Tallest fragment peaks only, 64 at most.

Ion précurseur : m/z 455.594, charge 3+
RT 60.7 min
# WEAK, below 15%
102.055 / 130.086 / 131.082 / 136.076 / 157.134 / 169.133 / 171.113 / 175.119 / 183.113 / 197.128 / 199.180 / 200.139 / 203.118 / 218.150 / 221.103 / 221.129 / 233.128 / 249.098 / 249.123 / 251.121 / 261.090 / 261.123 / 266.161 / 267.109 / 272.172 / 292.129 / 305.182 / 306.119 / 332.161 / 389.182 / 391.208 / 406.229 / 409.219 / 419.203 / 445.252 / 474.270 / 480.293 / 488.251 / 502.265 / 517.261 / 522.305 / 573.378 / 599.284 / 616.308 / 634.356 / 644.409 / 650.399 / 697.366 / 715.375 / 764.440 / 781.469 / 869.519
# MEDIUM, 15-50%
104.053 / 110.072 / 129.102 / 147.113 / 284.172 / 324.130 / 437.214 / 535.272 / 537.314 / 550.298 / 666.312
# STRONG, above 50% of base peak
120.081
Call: VPYAGINIGPVHK
Confidence: confident, 99%
Alternative assignments: none close
Chemical formula: C64H101N17O16 | Monoisotopic mass: 1363.7612 Da | Matched intensity: 34% | Cleavages seen: 8 of 12 | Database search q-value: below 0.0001 | Neutral mass: 1363.760 Da | Order not shown by the fragments: V1-P2, Y3-G5, P10-V11
Assigned peaks: imm(H) at 110.072, y1-H2O at 129.102, y1-NH3 at 130.086, imm(Y) at 136.076, y1 at 147.113, a2 at 169.133, b2 at 197.128, y2-H2O at 266.161, y2 at 284.172, int(YAG) at 292.129, int(PYA) at 332.161, int(PYAG) at 389.182, int(GPVH) at 391.208, y4 at 480.293, b5 at 488.251, int(PYAGI) at 502.265, y5 at 537.314, int(PYAGIN) at 616.308, y6 at 650.399, b7-H2O at 697.366, b7 at 715.375, y7 at 764.440
Likely also present: EHGLIFMETSAK [z=3] - y2 at 218.150, b2 at 267.109, y3 at 305.182, b3 at 324.130, y4 at 406.229, b4 at 437.214, y5 at 535.272, b5 at 550.298, y6 at 666.312

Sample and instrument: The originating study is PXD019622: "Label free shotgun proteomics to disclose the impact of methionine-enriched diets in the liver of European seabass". Sample source (organism): Dicentrarchus labrax. Enzyme used for proteolysis: trypsin. Spectra were acquired on Q Exactive.